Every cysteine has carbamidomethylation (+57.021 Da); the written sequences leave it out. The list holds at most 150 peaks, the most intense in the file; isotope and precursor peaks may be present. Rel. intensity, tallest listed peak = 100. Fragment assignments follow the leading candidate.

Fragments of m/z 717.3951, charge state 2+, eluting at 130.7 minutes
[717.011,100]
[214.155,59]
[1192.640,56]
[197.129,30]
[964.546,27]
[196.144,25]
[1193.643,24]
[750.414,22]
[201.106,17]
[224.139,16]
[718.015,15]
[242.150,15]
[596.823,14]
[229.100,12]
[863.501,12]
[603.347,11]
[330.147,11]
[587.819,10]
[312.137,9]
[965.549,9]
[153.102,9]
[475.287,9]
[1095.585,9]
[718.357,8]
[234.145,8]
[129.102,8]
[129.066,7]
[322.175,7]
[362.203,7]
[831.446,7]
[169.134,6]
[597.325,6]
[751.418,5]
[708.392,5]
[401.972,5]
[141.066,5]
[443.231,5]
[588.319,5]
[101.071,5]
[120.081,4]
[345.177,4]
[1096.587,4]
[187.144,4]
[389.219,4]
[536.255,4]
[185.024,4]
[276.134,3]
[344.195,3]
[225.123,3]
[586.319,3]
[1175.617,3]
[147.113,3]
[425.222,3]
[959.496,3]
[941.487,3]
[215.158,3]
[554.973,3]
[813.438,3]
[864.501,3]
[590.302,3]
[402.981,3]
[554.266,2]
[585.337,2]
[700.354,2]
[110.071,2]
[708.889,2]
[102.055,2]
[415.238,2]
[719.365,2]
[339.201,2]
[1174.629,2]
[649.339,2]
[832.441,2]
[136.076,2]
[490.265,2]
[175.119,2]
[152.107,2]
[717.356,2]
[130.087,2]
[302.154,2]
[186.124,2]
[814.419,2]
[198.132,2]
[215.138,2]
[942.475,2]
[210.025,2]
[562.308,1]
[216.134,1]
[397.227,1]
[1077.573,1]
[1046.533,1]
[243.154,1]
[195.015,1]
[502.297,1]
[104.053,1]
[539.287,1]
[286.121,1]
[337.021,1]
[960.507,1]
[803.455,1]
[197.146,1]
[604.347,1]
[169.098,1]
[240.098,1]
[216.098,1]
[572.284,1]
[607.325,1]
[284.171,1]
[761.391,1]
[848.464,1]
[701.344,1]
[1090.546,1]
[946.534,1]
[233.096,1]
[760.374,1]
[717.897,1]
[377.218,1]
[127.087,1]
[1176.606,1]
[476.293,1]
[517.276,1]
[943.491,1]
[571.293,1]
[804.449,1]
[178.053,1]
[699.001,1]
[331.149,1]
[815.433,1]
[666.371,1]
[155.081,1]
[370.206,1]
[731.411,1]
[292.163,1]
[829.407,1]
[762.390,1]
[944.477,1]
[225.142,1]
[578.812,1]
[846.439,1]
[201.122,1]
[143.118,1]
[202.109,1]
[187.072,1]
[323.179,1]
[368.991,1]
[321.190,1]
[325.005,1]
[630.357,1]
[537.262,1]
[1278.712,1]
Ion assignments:
ion	m/z
y1+	147.113
y2+	234.145
y3+	362.203
y4+	475.287
y5+	603.347
y6+	750.414
y7+	863.501
y8+	964.546
y9+	1095.585
y10+	1192.640
y10++	596.823
b2+	242.150
b3+	339.201
b5+	571.293
b7+	831.446
b8+	959.496
y1-H2O+	129.102
y1-NH3+	130.087
y2-H2O+	216.134
y3-H2O+	344.195
y3-NH3+	345.177
y5-H2O+	585.337
y5-NH3+	586.319
y8-H2O+	946.534
y9-H2O+	1077.573
y9-H2O++	539.287
y10-H2O+	1174.629
y10-NH3+	1175.617
y10-H2O++	587.819
b2-H2O+	224.139
b2-NH3+	225.123
b3-H2O+	321.190
b3-NH3+	322.175
b5-NH3+	554.266
b6-H2O+	666.371
b7-H2O+	813.438
b7-NH3+	814.419
b8-H2O+	941.487
b8-NH3+	942.475
a1+	101.071
a2+	214.155
p-H2O++	708.392
int TL-CO	187.144
int TL-H2O	197.129
int PM-CO	201.106
int TL	215.138
int QS	216.098
int PM	229.100
int MT	233.096
int FQ	276.134
int PMT-H2O	312.137
int PMT	330.147
int QIQ	370.206
int LFQ	389.219
int LPMT	443.231
int TLFQ	490.265
int FQIQ	517.276
int PMTLF	590.302
int PMTLFQ	718.357
M immonium	104.053
F immonium	120.081
int TL-H2O isotope	198.132
int PM-CO isotope	202.109
a2+ isotope	215.158
b2-H2O+ isotope	225.142
b2+ isotope	243.154
b3-NH3+ isotope	323.179
int PMT isotope	331.149
y4+ isotope	476.293
y10-H2O++ isotope	588.319
y10++ isotope	597.325
y5+ isotope	604.347
p-H2O++ isotope	708.889
int PMTLFQ isotope	719.365
y6+ isotope	751.418
y7+ isotope	864.501
b8+ isotope	960.507
y8+ isotope	965.549
y9+ isotope	1096.587
y10+ isotope	1193.643
Best hit: QLPMTLFQIQSK
Estimated confidence: 99%
Other candidates: none found
PTMs: none
Monoisotopic mass: 1432.7748 Da
Precursor error: +0.6 ppm
Backbone bonds with an ion: 10 of 11
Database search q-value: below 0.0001
Organism: Staphylococcus aureus

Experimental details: The biological source of the sample is Staphylococcus aureus. Protein digestion was performed with trypsin.